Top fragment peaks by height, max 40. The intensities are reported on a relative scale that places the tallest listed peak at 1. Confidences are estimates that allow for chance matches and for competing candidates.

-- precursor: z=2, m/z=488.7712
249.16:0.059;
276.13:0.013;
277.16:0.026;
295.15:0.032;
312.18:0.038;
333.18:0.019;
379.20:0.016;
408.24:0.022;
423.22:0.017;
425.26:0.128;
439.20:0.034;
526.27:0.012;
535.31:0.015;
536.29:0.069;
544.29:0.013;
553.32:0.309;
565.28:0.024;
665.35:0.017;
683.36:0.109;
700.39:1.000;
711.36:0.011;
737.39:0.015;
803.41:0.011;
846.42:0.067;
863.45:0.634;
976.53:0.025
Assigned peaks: y2 at 312.18; y3 at 425.26; y4 at 553.32; y5 at 700.39; y6 at 863.45; b2 at 277.16; y2-NH3 at 295.15; y3-NH3 at 408.24; y4-H2O at 535.31; y4-NH3 at 536.29; y5-NH3 at 683.36; y6-NH3 at 846.42; a2 at 249.16; precursor at 976.53; int(FQ) at 276.13; int(YFQ) at 439.20; int(FQLH) at 526.27
Candidate: IYFQLHR [99%]
Formula: C47H69N13O10 | Theoretical neutral mass: 975.5290 Da | Precursor mass error: -1.2 ppm | Intensity explained: 95% | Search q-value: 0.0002 | Residues the ladder does not order: H6-R7

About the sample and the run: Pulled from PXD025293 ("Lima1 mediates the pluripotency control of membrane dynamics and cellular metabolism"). Sampled organism(s): Mus musculus. Sample conditions: treatment: proximity-dependent biotinylation of Lima1 interactors; extract: anti-biotin antibody enrichment of biotinylated peptides. Protease used: trypsin. Instrument for these spectra: timsTOF Pro. The peak lists were processed by MaxQuant, which moves fragments of known charge to their 1+ m/z.